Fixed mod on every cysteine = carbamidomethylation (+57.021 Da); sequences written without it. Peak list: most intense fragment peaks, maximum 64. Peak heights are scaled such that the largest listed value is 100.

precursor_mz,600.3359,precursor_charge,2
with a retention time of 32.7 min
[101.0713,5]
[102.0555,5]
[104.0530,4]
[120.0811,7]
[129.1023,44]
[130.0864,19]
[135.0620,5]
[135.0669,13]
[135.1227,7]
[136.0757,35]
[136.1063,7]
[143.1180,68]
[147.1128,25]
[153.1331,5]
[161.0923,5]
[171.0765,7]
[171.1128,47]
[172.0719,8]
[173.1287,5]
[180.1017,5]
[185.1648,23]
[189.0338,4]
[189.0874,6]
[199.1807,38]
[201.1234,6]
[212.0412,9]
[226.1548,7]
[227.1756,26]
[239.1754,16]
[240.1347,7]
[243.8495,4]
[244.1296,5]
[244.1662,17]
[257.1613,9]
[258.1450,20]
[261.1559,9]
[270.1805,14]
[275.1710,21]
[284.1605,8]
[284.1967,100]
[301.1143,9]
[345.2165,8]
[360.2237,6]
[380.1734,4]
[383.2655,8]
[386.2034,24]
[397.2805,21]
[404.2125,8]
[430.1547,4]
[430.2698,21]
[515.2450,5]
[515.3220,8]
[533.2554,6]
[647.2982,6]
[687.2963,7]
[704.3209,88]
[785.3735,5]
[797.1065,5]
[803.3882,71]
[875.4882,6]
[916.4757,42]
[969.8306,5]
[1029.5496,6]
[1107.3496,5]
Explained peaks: 147.11 is y1, 275.17 is y2, 404.21 is y3, 533.26 is y4, 647.30 is y5, 704.32 is y6, 803.39 is y7, 916.48 is y8, 1029.55 is y9, 171.11 is b2, 284.20 is b3, 397.28 is b4, 129.10 is y1-H2O, 130.09 is y1-NH3, 257.16 is y2-H2O, 258.15 is y2-NH3, 386.20 is y3-H2O, 515.25 is y4-H2O, 687.30 is y6-NH3, 785.37 is y7-H2O, 143.12 is a2, 172.07 is internal GN, 199.18 is internal II-CO, 227.18 is internal II, 270.18 is internal LVG, 301.11 is internal GNE, 383.27 is internal ILVG, 430.15 is internal GNEE, 101.07 is immonium Q, 102.06 is immonium E
Candidates:
1. GIILVGNEEQK (prob. 0.99)
Calculated monoisotopic mass: 1198.6558 Da; Precursor mass error: +1.2 ppm; Cleavages seen: 9 of 10; Precursor neutral mass: 1198.657 Da

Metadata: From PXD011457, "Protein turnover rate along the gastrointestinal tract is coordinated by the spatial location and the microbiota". The sample under study is from Mus musculus. Digestion: trypsin. Method used for fragmentation: HCD.